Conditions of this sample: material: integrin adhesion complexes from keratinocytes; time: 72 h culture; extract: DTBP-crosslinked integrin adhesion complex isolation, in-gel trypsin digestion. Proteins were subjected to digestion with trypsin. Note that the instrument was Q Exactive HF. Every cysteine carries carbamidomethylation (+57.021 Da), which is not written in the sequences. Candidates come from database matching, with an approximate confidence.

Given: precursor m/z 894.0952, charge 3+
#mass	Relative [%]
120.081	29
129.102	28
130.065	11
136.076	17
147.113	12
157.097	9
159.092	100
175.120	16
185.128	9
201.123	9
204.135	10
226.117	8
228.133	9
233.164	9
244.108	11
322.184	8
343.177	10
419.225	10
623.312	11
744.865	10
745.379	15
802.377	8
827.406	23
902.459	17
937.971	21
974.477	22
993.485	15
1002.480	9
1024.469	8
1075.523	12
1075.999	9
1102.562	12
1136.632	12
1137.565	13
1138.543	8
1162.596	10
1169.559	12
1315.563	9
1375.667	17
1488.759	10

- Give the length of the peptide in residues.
  The peptide is 26 residues long.

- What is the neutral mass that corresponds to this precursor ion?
  It comes to 2679.264 Da, via (m/z − 1.00728) × 3.

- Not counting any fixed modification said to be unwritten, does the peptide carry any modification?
  Modified: yes (oxidation on M6).

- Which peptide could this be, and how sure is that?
  VGWSTM(ox)QASLDLGTDKFGFGFGGTGK
Assignment confidence: 99%

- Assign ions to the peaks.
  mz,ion
120.081,immonium F
129.102,a(2)
147.113,y(1)
157.097,b(2)
159.092,immonium W
201.123,internal-SL
204.135,y(2)
244.108,internal-GW
343.177,b(3)
419.225,y(5)
623.312,y(7)
827.406,y(9)
902.459,y(18)(2+)
937.971,y(19)(2+)
974.477,y(10)
993.485,y(20)-NH3(2+)
1075.523,y(21)(2+)
1102.562,y(11)
1137.565,y(23)-CH4SO(2+)
1169.559,y(23)(2+)
1375.667,y(14)
1488.759,y(15)